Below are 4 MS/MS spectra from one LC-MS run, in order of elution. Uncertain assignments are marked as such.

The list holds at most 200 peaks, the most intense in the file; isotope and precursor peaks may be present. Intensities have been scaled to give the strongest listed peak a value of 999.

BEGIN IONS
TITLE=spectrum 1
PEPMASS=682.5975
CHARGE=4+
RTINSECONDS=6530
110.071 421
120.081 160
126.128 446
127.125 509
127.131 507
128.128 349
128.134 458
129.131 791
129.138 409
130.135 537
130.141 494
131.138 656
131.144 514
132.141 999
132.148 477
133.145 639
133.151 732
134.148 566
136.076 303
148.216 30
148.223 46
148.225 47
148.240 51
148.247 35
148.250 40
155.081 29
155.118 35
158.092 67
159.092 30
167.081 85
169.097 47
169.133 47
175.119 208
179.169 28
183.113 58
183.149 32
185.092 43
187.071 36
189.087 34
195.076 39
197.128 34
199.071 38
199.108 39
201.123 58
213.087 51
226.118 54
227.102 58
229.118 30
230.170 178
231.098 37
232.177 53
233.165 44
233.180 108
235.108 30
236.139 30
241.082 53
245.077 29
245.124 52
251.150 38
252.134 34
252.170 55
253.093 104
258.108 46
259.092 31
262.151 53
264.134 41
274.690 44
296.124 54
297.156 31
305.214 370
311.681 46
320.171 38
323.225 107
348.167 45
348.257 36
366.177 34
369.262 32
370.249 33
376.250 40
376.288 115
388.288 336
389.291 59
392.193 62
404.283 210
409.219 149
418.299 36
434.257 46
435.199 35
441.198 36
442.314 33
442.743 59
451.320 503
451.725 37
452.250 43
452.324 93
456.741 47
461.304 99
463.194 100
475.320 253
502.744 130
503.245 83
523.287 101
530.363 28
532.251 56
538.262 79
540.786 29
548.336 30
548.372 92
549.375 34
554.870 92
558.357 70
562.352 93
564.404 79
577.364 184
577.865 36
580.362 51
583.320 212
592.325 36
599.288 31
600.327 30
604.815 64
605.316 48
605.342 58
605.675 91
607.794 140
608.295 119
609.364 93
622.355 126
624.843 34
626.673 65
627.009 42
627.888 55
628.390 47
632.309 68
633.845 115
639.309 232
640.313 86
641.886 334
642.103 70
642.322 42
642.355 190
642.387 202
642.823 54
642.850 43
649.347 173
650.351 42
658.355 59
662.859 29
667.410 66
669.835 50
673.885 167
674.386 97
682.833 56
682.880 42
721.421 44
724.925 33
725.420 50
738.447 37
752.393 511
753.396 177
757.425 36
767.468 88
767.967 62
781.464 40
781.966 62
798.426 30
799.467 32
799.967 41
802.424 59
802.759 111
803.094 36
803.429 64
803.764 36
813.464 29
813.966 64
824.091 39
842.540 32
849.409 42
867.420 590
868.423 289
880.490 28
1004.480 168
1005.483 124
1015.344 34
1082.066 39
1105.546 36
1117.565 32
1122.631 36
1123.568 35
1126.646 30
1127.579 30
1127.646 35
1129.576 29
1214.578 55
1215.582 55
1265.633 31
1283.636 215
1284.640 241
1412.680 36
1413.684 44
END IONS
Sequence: (tmtpro)-VAM(ox)YK(tmtpro)EPS(ph)LHDLTEFSR - confident, 99%
Fragment ions: 110.071: imm(H) | 120.081: imm(F) | 126.128: tag reporter | 127.125: tag reporter | 127.131: tag reporter | 128.128: tag reporter | 128.134: tag reporter | 129.131: tag reporter | 129.138: tag reporter | 130.135: tag reporter | 130.141: tag reporter | 131.138: tag reporter | 131.144: tag reporter | 132.141: tag reporter | 132.148: tag reporter | 133.145: tag reporter | 133.151: tag reporter | 134.148: tag reporter | 136.076: imm(Y) | 158.092: y1-17 | 175.119: y1 | 245.124: y2-17 | 262.151: y2 | 305.214: cleaved tag | 366.177: int. LHD | 376.288: a1 | 392.193: y3-17 | 404.283: b1 | 409.219: y3 | 475.320: b2 | 502.744: y8^2 | 503.245: y8^2 isotope | 538.262: y4 | 558.357: b3-64 | 609.364: b5^2 | 622.355: b3 | 639.309: y5 | 640.313: y5 isotope | 642.322: y11-98^2 | 642.823: y11-98^2 isotope | 673.885: b6^2 | 674.386: b6^2 isotope | 721.421: b4-64 | 725.420: int. YK(tmtpro)E | 752.393: y6 | 753.396: y6 isotope | 813.464: b9-98^2 | 849.409: y7-18 | 867.420: y7 | 868.423: y7 isotope | 1004.480: y8 | 1005.483: y8 isotope | 1117.565: y9 | 1283.636: y11-98 | 1284.640: y11-98 isotope | 1412.680: y12-98 | 1413.684: y12-98 isotope

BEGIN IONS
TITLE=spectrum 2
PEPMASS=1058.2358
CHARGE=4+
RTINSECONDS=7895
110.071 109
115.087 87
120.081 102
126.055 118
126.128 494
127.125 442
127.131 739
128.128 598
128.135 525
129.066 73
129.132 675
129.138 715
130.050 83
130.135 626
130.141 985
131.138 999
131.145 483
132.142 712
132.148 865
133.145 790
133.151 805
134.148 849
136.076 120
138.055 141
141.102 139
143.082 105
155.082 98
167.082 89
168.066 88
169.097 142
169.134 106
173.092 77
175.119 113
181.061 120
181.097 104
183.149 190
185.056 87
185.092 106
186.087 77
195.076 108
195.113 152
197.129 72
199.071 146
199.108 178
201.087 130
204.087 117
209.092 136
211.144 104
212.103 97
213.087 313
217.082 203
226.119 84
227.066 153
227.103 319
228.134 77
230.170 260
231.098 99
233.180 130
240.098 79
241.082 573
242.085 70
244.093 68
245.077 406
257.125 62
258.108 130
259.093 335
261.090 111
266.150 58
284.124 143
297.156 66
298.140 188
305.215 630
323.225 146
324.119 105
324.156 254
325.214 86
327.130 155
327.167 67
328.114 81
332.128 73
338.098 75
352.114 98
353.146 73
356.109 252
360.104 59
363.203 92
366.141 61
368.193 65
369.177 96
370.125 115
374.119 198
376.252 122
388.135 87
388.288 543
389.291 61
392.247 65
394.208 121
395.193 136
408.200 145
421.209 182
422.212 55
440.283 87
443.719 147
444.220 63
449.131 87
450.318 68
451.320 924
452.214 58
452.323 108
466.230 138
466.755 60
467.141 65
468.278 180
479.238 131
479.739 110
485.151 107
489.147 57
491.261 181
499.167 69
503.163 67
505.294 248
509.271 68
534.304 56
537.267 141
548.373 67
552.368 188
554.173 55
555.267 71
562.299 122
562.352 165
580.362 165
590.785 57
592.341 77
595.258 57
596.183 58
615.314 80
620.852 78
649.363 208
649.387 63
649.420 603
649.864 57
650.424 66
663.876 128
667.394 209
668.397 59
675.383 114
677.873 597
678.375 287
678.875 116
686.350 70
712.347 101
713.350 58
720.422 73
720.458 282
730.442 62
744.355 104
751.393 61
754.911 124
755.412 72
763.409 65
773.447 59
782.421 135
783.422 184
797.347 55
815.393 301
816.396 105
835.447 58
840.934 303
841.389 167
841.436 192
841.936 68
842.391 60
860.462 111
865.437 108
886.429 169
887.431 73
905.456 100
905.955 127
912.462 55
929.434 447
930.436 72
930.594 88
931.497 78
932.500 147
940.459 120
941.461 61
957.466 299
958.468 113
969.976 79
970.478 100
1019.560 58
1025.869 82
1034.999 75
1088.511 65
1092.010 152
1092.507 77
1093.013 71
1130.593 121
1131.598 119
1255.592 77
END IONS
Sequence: (tmtpro)-YM(ox)AENPTAGVVQEEEEDNLEY(ph)DSDGNPIAPTK(tmtpro) - doubtful, 35%; else (tmtpro)-YM(ox)AENPT(ph)AGVVQEEEEDNLEYDSDGNPIAPTK(tmtpro) - doubtful, 30%; else (tmtpro)-YM(ox)AENPTAGVVQEEEEDNLEYDS(ph)DGNPIAPTK(tmtpro) - doubtful, 25%
Fragment ions (first sequence): 126.128: tag reporter | 127.125: tag reporter | 127.131: tag reporter | 128.128: tag reporter | 128.135: tag reporter | 129.132: tag reporter | 129.138: tag reporter | 130.135: tag reporter | 130.141: tag reporter | 131.138: tag reporter | 131.145: tag reporter | 132.142: tag reporter | 132.148: tag reporter | 133.145: tag reporter | 133.151: tag reporter | 134.148: tag reporter | 136.076: imm(Y) | 305.215: cleaved tag | 325.214: y3^2 | 440.283: a1 | 451.320: y1 | 452.323: y1 isotope | 468.278: b1 | 552.368: y2 | 615.314: b2 | 649.420: y3 | 650.424: y3 isotope | 686.350: b3 | 720.458: y4 | 751.393: b4-64 | 815.393: b4 | 816.396: b4 isotope | 865.437: b5-64 | 929.434: b5 | 930.436: b5 isotope | 930.594: y6 | 1255.592: b9

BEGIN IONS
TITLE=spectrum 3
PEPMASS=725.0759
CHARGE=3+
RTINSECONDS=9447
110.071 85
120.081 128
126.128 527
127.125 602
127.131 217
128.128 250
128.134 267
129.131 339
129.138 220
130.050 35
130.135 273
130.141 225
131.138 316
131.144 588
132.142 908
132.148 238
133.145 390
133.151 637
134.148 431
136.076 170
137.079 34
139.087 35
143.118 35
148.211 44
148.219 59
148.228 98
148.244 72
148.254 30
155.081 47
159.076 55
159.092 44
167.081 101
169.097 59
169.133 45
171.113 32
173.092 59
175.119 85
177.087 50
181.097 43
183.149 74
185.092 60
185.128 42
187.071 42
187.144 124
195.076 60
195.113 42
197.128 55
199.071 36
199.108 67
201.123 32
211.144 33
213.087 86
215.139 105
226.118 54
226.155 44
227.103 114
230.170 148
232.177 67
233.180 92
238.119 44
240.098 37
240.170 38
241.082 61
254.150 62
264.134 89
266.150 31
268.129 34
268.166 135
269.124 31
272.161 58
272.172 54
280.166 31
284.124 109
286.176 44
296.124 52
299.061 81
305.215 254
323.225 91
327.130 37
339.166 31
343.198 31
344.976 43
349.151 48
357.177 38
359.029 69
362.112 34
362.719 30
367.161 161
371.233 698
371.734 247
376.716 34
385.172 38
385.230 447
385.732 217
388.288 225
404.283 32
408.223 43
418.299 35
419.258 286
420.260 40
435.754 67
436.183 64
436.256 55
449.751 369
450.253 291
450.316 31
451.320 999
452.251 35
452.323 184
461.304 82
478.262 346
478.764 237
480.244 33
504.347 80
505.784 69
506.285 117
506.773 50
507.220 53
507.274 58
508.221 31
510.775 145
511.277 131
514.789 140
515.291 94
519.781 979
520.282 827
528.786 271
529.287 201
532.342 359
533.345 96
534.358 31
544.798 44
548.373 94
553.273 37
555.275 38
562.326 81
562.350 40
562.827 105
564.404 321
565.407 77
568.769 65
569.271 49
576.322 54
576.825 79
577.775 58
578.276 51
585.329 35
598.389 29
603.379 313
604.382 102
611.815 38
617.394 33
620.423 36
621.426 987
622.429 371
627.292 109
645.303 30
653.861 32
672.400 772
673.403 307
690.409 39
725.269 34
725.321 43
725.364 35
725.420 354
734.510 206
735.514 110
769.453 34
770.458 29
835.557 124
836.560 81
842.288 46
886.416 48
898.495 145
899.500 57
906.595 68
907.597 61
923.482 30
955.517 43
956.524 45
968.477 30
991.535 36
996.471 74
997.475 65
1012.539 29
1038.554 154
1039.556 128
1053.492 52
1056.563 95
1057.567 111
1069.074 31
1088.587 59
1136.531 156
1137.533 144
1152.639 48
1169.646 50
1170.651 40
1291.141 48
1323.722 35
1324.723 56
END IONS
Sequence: (tmtpro)-NLAS(ph)PEGTLATLGLK(tmtpro) - confident, 99%
Fragment ions: 126.128: tag reporter | 127.125: tag reporter | 127.131: tag reporter | 128.128: tag reporter | 128.134: tag reporter | 129.131: tag reporter | 129.138: tag reporter | 130.135: tag reporter | 130.141: tag reporter | 131.138: tag reporter | 131.144: tag reporter | 132.142: tag reporter | 132.148: tag reporter | 133.145: tag reporter | 133.151: tag reporter | 134.148: tag reporter | 254.150: int. GTL-18 | 268.166: int. TLA-18 | 272.161: int. GTL | 284.124: int. PEG | 286.176: int. TLA | 305.215: cleaved tag | 343.198: int. GTLA | 385.172: int. PEGT | 419.258: b1 | 420.260: b1 isotope | 451.320: y1 | 452.323: y1 isotope | 504.347: a2 | 532.342: b2 | 533.345: b2 isotope | 564.404: y2 | 565.407: y2 isotope | 603.379: b3 | 604.382: b3 isotope | 621.426: y3 | 622.429: y3 isotope | 672.400: b4-98 | 673.403: b4-98 isotope | 734.510: y4 | 735.514: y4 isotope | 769.453: b5-98 | 770.458: b5-98 isotope | 835.557: y5 | 836.560: y5 isotope | 898.495: b6-98 | 899.500: b6-98 isotope | 906.595: y6 | 907.597: y6 isotope | 955.517: b7-98 | 956.524: b7-98 isotope | 968.477: a6 | 996.471: b6 | 997.475: b6 isotope | 1053.492: b7 | 1056.563: b8-98 | 1057.567: b8-98 isotope | 1136.531: b8-18 | 1137.533: b8-18 isotope | 1169.646: b9-98 | 1170.651: b9-98 isotope

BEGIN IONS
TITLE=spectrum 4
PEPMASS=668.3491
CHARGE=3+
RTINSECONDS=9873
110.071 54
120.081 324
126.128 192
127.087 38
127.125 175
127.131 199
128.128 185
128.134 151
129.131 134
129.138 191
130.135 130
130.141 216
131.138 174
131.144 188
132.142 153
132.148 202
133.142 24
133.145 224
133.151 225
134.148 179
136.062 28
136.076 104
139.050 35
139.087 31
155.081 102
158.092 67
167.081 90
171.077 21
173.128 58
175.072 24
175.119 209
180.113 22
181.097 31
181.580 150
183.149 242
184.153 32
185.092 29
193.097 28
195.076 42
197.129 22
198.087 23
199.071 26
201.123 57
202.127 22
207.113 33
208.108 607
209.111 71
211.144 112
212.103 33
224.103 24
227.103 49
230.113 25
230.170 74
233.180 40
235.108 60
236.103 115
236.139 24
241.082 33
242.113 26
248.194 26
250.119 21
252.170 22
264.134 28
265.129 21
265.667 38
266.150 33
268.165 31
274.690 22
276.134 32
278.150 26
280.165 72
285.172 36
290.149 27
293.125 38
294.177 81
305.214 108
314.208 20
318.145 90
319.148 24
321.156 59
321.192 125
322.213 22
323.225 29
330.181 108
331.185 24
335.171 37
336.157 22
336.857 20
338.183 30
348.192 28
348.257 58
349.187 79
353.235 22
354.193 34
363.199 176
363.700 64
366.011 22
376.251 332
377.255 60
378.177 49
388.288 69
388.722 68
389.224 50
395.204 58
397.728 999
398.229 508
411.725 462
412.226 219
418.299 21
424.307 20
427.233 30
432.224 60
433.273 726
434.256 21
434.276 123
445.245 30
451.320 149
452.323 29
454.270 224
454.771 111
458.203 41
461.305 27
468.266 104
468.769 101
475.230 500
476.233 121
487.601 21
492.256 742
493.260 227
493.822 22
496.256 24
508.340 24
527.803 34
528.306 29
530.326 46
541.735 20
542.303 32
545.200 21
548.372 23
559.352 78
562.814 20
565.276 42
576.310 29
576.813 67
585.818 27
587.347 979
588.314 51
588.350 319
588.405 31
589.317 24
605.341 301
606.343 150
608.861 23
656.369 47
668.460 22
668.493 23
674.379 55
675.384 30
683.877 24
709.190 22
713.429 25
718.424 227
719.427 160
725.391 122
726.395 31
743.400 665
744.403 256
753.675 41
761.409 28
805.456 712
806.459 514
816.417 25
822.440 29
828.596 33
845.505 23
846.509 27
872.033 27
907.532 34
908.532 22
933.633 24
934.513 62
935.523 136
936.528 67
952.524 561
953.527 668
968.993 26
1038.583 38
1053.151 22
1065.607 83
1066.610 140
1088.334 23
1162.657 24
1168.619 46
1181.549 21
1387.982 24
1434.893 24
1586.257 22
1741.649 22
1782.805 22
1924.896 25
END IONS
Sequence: (tmtpro)-AGPGSS(ph)PLFSLLPGYR - confident, 98%
Fragment ions: 120.081: imm(F) | 126.128: tag reporter | 127.087: int. GP-28 | 127.125: tag reporter | 127.131: tag reporter | 128.128: tag reporter | 128.134: tag reporter | 129.131: tag reporter | 129.138: tag reporter | 130.135: tag reporter | 130.141: tag reporter | 131.138: tag reporter | 131.144: tag reporter | 132.142: tag reporter | 132.148: tag reporter | 133.142: tag reporter | 133.145: tag reporter | 133.151: tag reporter | 134.148: tag reporter | 136.076: imm(Y) | 155.081: int. GP | 158.092: y1-17 | 173.128: int. SL-28 | 175.119: y1 | 183.149: int. PL-28 | 184.153: int. PL-28 isotope | 201.123: int. SL | 207.113: int. FS-28 | 211.144: int. PL | 212.103: int. GPG | 224.103: int. PGS-18 | 235.108: int. FS | 242.113: int. PGS | 268.165: int. LPG | 305.214: cleaved tag | 314.208: int. SLL | 318.145: int. PGY | 319.148: int. PGY isotope | 321.156: y2-17 | 330.181: int. LFS-18 | 331.185: int. LFS-18 isotope | 338.183: y2 | 348.192: int. LFS | 348.257: a1 | 376.251: b1 | 377.255: b1 isotope | 378.177: y3-17 | 395.204: y3 | 433.273: b2 | 434.276: b2 isotope | 445.245: int. PLFS | 475.230: y4-17 | 476.233: y4-17 isotope | 492.256: y4 | 493.260: y4 isotope | 530.326: b3 | 559.352: a4 | 587.347: b4 | 588.314: y5-17 | 588.350: b4 isotope | 589.317: y5-17 isotope | 605.341: y5 | 606.343: y5 isotope | 656.369: b5-18 | 674.379: b5 | 675.384: b5 isotope | 718.424: y6 | 719.427: y6 isotope | 743.400: b6-98 | 744.403: b6-98 isotope | 805.456: y7 | 806.459: y7 isotope | 934.513: y8-18 | 952.524: y8 | 953.527: y8 isotope | 1065.607: y9 | 1162.657: y10

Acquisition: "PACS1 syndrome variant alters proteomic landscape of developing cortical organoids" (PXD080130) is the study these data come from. Derived from Homo sapiens. The sample: material: cortical organoids. The protease here was trypsin. Run on Orbitrap Fusion Lumos, fragmented with HCD.